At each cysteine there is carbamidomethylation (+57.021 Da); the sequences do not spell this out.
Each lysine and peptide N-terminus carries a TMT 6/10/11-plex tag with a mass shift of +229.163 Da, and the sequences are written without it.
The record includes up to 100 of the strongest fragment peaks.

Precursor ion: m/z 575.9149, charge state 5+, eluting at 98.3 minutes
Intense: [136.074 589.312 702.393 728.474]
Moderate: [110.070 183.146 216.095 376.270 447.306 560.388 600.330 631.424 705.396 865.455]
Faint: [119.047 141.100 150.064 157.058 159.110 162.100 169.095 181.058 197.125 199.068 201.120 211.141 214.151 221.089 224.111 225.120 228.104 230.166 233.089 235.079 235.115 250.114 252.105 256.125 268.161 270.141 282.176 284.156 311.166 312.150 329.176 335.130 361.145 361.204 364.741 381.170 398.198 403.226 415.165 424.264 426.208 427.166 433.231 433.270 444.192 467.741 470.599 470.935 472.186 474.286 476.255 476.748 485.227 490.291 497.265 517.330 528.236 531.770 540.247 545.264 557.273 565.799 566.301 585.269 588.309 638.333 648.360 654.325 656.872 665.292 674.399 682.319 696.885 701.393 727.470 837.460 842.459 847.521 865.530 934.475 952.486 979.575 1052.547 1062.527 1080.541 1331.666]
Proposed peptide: MLDLYSQISSVPIGYNHPALAK
Chance of being right: 99%
PTMs: only the fixed ones
Chemical formula: C126[13C]8H213N29[15N]2O36S
Precursor mass error: -11.7 ppm
Explained intensity: 83%
Bond coverage: 17 of 21
Taxon: Mus musculus
Residues the ladder does not order: I8-V11, G14-Y15
Ions assigned: 376.27 -> y1+ | 447.31 -> y2+ | 560.39 -> y3+ | 631.42 -> y4+ | 728.47 -> y5+ | 364.74 -> y5++ | 865.53 -> y6+ | 433.27 -> y6++ | 979.58 -> y7+ | 490.29 -> y7++ | 600.33 -> y9++ | 656.87 -> y10++ | 705.40 -> y11++ | 470.60 -> y11+++ | 361.20 -> b1+ | 474.29 -> b2+ | 589.31 -> b3+ | 702.39 -> b4+ | 865.46 -> b5+ | 952.49 -> b6+ | 1080.54 -> b7+ | 648.36 -> y10-NH3++ | 696.89 -> y11-NH3++ | 934.48 -> b6-H2O+ | 1062.53 -> b7-H2O+ | 674.40 -> a4+ | 837.46 -> a5+ | 1052.55 -> a7+ | 141.10 -> internal PA-CO | 169.10 -> internal PA | 183.15 -> internal PI-CO | 197.13 -> internal VP | 201.12 -> internal IS | 211.14 -> internal PI | 216.10 -> internal SQ | 221.09 -> internal GY | 224.11 -> internal NH-CO | 235.12 -> internal HP | 252.11 -> internal NH | 268.16 -> internal PIG | 282.18 -> internal PAL | 284.16 -> internal SVP | 311.17 -> internal SQI-H2O | 329.18 -> internal SQI | 335.13 -> internal GYN | 415.17 -> internal YNH | 472.19 -> internal GYNH | 545.26 -> internal PIGYN | 682.32 -> internal PIGYNH | 110.07 -> Imm-H | 136.07 -> Imm-Y | 230.17 -> tag ion | 470.94 -> y11+++ M+1

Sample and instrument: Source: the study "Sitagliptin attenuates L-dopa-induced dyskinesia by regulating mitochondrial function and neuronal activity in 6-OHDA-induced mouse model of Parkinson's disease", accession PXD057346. Sample from Mus musculus. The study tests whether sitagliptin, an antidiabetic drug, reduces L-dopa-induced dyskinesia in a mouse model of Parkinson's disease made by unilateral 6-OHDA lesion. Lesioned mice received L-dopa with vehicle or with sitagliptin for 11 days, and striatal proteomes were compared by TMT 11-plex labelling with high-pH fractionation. The sample: run type: fraction series; material: striatum; mixed conditions: vehicle + L-dopa and sitagliptin + L-dopa; fraction: fraction 05. The digestion used trypsin. Data were collected with HCD fragmentation on Orbitrap Exploris 240.